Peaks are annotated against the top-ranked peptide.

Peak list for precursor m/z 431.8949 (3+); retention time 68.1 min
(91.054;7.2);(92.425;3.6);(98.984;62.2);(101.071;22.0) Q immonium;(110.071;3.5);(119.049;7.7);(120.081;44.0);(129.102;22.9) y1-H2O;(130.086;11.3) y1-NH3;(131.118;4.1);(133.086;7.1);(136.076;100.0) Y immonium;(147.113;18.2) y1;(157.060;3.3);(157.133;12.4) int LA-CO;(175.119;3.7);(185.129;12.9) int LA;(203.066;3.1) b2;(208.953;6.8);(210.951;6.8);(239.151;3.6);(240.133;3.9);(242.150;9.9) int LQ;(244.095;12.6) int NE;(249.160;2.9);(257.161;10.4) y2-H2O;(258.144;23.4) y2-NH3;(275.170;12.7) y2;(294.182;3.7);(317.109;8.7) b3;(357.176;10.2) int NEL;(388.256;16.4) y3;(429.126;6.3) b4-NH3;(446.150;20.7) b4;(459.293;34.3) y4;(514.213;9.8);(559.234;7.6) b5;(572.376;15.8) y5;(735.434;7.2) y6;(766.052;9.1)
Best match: SDNELYLALQK [99%]
PTMs: none | Elemental formula: C57H92N14O20 | Calculated mass: 1292.6612 Da | Precursor error: +1.3 ppm | Bonds covered: 9 of 10 | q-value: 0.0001 | Source protein: Oxygen-independent coproporphyrinogen III oxidase (hemN, O25376) | Location: 295-305 | Organism: Helicobacter pylori | Neutral mass: 1292.663 Da | Residues whose order the peaks leave open: S1-D2

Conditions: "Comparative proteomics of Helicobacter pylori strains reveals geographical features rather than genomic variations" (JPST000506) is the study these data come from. The sample: organism: Helicobacter pylori. Protein cleavage by trypsin.